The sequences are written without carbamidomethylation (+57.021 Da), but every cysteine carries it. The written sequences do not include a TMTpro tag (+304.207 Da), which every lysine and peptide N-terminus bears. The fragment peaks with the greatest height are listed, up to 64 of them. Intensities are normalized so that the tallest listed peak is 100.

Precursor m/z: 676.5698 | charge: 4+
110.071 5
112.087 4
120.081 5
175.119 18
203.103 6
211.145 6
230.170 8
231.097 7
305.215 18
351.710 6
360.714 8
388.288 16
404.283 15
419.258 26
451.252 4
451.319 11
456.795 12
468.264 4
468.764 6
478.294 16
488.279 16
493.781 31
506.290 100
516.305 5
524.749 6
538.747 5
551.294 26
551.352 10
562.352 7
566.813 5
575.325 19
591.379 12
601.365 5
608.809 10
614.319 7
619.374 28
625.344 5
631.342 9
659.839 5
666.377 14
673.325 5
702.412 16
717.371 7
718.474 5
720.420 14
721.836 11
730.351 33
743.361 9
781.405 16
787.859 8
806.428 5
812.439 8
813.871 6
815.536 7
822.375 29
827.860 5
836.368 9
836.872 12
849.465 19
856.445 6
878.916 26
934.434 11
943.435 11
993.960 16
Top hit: NSITEIS[Phospho]DNEDDLLEYHRR, almost certain
Mods: phosphorylation on S7
Chemical formula: C104[13C]7H177N30[15N]2O44P
Monoisotopic mass: 2702.2510 Da
Taxon: Homo sapiens
Measured neutral mass: 2702.250 Da
Stretches of unproven order: I6-S7, L13-E15, Y16-R18
Identified fragments:
mz,ion
110.071,imm H
112.087,imm R-NH3
175.119,y1
203.103,internal TE-CO
231.097,internal TE
305.215,intact tag
419.258,b1
451.252,y3-NH3
478.294,a2
488.279,b2-H2O
493.781,y7^2
506.290,b2
551.294,y8^2
591.379,a3
601.365,b3-H2O
608.809,y9^2
614.319,y4-NH3
619.374,b3
631.342,y4
673.325,y10^2
702.412,b4-H2O
720.420,b4
721.836,y11-NH3^2
730.351,y11^2
743.361,y5-NH3
787.859,y12^2
822.375,y13-H3PO4^2
849.465,b5
856.445,y6-NH3
878.916,y14-H3PO4^2
943.435,y15-H3PO4^2
993.960,y16-H3PO4^2

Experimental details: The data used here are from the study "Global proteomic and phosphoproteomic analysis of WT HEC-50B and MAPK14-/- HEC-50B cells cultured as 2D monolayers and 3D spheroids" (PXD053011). The sample derives from Homo sapiens. Experimental condition: strain: HEC-50B; material: cells; time: 12 days culture; extract: phosphopeptides (Fe-NTA enrichment); mixed conditions: wild type and MAPK14 knockout, 2D monolayer and 3D spheroid; fraction: 4. The digest was prepared with trypsin. Note that the data were acquired on Orbitrap Exploris 480 with HCD fragmentation.